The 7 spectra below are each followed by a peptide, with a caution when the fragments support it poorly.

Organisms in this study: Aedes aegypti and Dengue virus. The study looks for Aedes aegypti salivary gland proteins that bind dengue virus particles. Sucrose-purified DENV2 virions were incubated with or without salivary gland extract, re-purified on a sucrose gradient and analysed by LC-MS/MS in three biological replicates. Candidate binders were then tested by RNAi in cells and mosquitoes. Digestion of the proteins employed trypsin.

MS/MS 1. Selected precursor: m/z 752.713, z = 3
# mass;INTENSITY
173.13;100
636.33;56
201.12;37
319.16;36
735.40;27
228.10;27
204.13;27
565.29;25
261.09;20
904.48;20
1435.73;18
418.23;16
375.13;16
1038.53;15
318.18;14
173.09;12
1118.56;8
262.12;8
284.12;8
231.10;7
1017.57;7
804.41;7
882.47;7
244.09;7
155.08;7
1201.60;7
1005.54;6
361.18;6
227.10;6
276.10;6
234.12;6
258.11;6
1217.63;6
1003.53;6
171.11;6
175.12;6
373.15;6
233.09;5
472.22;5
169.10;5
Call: ATEEQLKTVMENFVAFVDK(cam) - 0.40 or none of these - 0.60
Identified fragments: 204.13 [y1] | 319.16 [y2] | 418.23 [y3] | 565.29 [y4] | 636.33 [y5] | 735.40 [y6] | 882.47 [y7] | 173.09 [b2] | 155.08 [b2-H2O] | 284.12 [b3-H2O] | 318.18 [int. FVA] | 361.18 [int. NFV] | 375.13 [int. MEN]

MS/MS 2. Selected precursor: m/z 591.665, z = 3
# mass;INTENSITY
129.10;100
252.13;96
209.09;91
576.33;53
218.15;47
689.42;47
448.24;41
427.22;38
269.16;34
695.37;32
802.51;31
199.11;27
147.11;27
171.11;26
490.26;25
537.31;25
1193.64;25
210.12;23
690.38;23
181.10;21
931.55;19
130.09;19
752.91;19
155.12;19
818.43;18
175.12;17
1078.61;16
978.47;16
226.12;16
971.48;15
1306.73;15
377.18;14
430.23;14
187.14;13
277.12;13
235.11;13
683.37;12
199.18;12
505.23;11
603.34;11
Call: (+26)-NKPTLDFELIKTEAK - 0.85 or none of these - 0.15
Identified fragments: 147.11 [y1] | 218.15 [y2] | 448.24 [y4] | 576.33 [y5] | 689.42 [y6] | 802.51 [y7] | 931.55 [y8] | 1078.61 [y9] | 1193.64 [y10] | 1306.73 [y11] | 752.91 [y13++] | 269.16 [b2] | 695.37 [b6] | 971.48 [b8] | 129.10 [y1-H2O] | 130.09 [y1-NH3] | 430.23 [y4-H2O] | 252.13 [b2-NH3] | 171.11 [int. PT-CO] | 181.10 [int. PT-H2O] | 199.11 [int. PT] | 277.12 [int. FE] | 427.22 [int. PTLD] | 505.23 [int. LDFE]

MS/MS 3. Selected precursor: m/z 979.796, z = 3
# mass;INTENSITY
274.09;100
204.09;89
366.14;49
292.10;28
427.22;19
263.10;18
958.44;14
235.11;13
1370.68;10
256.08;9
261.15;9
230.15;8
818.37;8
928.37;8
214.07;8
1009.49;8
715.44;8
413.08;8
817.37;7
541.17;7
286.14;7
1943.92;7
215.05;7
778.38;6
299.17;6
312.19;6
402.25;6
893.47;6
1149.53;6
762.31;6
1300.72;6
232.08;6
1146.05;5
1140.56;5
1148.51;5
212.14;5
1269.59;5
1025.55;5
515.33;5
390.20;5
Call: DFVEGVSGGSWVDIVLEH(cam)GSC(cam)VTTMAK - 0.25 or DFVEGVSGGSWVDIVLEHGSC(cam)VTTM(cam)AK - 0.05 or none of these - 0.70
These differ only in where the modification sits.
Identified fragments for the leading candidate: 1148.51 [y10] | 1146.05 [y21++] | 263.10 [b2] | 235.11 [a2]

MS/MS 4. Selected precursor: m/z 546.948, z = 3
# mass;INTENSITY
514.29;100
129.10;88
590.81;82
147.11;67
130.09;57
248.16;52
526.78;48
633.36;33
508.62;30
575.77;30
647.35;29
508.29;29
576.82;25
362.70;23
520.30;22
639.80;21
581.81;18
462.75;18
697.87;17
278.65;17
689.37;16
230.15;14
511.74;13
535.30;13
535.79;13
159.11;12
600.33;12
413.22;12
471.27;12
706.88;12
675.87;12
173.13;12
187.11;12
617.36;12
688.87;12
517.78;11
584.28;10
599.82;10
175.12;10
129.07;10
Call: ERNRVS(ph)TVQQLTK - 0.90 or ERNRVST(ph)VQQLTK - 0.05
These differ only in where the modification sits.
Identified fragments for the leading candidate: 147.11 [y1] | 248.16 [y2] | 617.36 [y5] | 278.65 [b4++] | 511.74 [b8++] | 575.77 [b9++] | 639.80 [b10++] | 129.10 [y1-H2O] | 130.09 [y1-NH3] | 230.15 [y2-H2O] | 600.33 [y5-NH3] | 362.70 [b6-H3PO4++] | 413.22 [b7-H3PO4++] | 462.75 [b8-H3PO4++] | 526.78 [b9-H3PO4++] | 590.81 [b10-H3PO4++] | 647.35 [b11-H3PO4++] | 697.87 [b12-H3PO4++] | 514.29 [p-H3PO4+++]

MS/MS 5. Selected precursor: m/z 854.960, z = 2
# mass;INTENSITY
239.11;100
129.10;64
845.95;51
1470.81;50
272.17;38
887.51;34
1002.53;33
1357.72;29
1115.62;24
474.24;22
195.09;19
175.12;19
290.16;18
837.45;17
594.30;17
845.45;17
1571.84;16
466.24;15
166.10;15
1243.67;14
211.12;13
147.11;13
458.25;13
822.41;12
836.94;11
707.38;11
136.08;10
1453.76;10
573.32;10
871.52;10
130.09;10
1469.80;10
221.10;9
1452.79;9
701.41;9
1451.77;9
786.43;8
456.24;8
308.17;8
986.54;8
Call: HTLNQIDSVKVW(ox)PR - 0.75 or none of these - 0.25
Identified fragments: 175.12 [y1] | 272.17 [y2] | 474.24 [y3] | 573.32 [y4] | 701.41 [y5] | 887.51 [y7] | 1002.53 [y8] | 1115.62 [y9] | 1243.67 [y10] | 1357.72 [y11] | 1470.81 [y12] | 1571.84 [y13] | 786.43 [y13++] | 239.11 [b2] | 466.24 [b4] | 594.30 [b5] | 707.38 [b6] | 822.41 [b7] | 456.24 [y3-H2O] | 1452.79 [y12-H2O] | 1453.76 [y12-NH3] | 221.10 [b2-H2O] | 211.12 [a2] | 845.95 [p-H2O++]

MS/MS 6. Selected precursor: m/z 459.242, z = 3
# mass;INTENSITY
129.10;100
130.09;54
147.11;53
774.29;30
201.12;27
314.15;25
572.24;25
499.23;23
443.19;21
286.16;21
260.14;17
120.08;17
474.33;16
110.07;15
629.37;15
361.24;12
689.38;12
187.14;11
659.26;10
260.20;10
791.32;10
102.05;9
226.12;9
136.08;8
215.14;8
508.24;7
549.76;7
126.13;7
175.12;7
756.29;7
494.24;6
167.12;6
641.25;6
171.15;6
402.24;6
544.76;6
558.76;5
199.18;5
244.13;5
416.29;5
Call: (+26)-LC(cam)EESEKLTLK - 0.90
Identified fragments: 147.11 [y1] | 260.20 [y2] | 361.24 [y3] | 474.33 [y4] | 774.29 [b6] | 508.24 [b8++] | 558.76 [b9++] | 129.10 [y1-H2O] | 130.09 [y1-NH3] | 756.29 [b6-H2O] | 499.23 [b8-H2O++] | 549.76 [b9-H2O++] | 102.05 [imm E]

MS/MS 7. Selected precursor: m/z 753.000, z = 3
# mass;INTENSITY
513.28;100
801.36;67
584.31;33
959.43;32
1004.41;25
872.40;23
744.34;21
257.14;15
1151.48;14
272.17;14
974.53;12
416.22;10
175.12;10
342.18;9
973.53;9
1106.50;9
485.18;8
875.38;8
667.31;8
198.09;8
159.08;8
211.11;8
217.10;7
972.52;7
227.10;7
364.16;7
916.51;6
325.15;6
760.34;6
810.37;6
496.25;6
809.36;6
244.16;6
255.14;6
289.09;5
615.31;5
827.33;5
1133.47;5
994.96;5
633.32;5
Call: IN(-nh3)NC(cam)KFDEFFSAGC(cam)APGSPR - 0.55 or INN(-nh3)C(cam)KFDEFFSAGC(cam)APGSPR - 0.20 or none of these - 0.25
These differ only in where the modification sits.
Identified fragments for the leading candidate: 175.12 [y1] | 272.17 [y2] | 416.22 [y4] | 513.28 [y5] | 257.14 [y5++] | 584.31 [y6] | 744.34 [y7] | 801.36 [y8] | 872.40 [y9] | 959.43 [y10] | 1106.50 [y11] | 211.11 [b2] | 325.15 [b3] | 485.18 [b4] | 760.34 [b6] | 1004.41 [b8] | 1151.48 [b9] | 255.14 [y2-NH3] | 342.18 [y3-NH3] | 496.25 [y5-NH3] | 364.16 [y7-NH3++] | 1133.47 [b9-H2O] | 159.08 [int. SA] | 289.09 [int. AGC(cam)]